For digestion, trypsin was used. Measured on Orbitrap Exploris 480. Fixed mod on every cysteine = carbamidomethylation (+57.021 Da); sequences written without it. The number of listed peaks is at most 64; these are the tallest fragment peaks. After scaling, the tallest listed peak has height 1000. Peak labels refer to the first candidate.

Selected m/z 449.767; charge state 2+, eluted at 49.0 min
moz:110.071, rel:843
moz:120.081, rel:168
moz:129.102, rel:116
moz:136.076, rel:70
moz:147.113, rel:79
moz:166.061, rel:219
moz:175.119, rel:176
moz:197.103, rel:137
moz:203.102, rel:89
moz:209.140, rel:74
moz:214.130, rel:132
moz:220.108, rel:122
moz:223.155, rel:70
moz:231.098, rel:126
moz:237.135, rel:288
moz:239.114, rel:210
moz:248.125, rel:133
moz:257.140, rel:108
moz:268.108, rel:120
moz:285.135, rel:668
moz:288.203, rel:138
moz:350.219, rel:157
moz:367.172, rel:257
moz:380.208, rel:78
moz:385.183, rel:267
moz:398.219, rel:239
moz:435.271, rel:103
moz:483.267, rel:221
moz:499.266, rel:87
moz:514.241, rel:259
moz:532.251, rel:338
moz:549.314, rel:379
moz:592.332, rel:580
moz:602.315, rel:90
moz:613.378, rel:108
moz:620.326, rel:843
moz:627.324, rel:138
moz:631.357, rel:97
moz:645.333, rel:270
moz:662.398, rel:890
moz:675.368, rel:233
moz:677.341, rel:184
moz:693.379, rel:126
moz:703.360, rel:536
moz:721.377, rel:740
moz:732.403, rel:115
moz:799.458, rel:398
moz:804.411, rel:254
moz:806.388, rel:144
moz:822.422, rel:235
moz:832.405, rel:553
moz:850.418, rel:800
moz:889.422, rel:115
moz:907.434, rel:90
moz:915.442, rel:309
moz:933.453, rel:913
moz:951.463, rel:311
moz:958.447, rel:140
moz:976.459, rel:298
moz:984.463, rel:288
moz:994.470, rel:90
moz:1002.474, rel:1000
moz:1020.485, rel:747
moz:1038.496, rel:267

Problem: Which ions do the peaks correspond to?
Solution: 110.071 Imm-H, 120.081 Imm-F, 175.119 y1, 209.140 a2, 237.135 b2, 350.219 b3, 549.314 y4, 662.398 y5, 799.458 y6

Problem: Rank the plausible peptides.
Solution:
- VHLVFQR	fairly high, 90%

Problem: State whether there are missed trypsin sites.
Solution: Zero.

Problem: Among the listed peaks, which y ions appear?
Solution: y1, y4, y5 and y6.

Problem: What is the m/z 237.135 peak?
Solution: mz=237.135; ion=b2; description=the first 2 residues (VH), charge 1+

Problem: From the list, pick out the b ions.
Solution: b2 and b3.